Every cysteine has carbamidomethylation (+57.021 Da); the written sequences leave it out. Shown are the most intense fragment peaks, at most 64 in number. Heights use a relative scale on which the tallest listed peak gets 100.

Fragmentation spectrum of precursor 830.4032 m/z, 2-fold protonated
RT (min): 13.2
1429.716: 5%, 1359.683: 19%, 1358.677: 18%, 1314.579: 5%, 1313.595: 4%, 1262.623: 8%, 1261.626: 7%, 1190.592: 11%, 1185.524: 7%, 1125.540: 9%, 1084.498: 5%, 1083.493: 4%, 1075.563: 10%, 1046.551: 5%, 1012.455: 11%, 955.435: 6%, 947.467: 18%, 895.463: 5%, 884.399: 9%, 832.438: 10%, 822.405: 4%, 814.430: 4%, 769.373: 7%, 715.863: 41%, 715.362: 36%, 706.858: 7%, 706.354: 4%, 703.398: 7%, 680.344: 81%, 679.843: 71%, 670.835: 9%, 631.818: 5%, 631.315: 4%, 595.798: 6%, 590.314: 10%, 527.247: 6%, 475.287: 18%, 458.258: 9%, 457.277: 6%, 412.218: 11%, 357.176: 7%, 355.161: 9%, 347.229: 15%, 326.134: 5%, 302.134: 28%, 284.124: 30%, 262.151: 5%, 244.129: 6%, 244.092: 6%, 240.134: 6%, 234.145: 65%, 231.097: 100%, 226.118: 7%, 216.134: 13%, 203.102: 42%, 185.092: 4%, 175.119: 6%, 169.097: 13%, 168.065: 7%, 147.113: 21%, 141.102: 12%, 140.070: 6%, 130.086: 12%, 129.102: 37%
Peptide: TEAPADKDELDQISK
Chance of being right: 90%
Molecular formula: C69H114N18O29
Theoretical neutral mass: 1658.7999 Da
Intensity explained: 89%
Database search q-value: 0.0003
Neutral mass: 1658.792 Da
Stretches of unproven order: T1-E2
Explained peaks:
* 231.10 = b2
* 680.34 = y12^2+i
* 679.84 = y12^2
* 234.15 = y2
* 203.10 = a2
* 715.86 = y13^2+i
* 129.10 = y1-H2O
* 715.36 = y13^2
* 284.12 = b3-H2O
* 302.13 = b3
* 147.11 = y1
* 1359.68 = y12+i
* 475.29 = y4
* 947.47 = y8
* 1358.68 = y12
* 347.23 = y3
* 169.10 = internal AP
* 216.13 = y2-H2O
* 141.10 = internal AP-CO
* 130.09 = y1-NH3
* 1190.59 = y10
* 412.22 = internal PADK
* 1075.56 = y9
* 590.31 = y5
* 832.44 = y7
* 458.26 = y4-NH3
* 355.16 = internal APAD
* 670.84 = y12-H2O^2
* 1262.62 = y11+i
* 1261.63 = y11
* 1185.52 = b11
* 703.40 = y6
* 357.18 = b7^2
* 706.86 = y13-H2O^2+i
* 244.13 = internal DK
* 457.28 = y4-H2O
* 240.13 = internal APA
* 595.80 = y10^2
* 527.25 = internal PADKD
* 244.09 = internal DQ
* 631.82 = y11^2+i
* 1429.72 = y13
* 814.43 = y7-H2O
* 631.32 = y11^2
* 1313.60 = b12
* 706.35 = y13-H2O^2

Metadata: Proteins were cut into peptides with trypsin. Instrument: Q Exactive (fragmentation by HCD).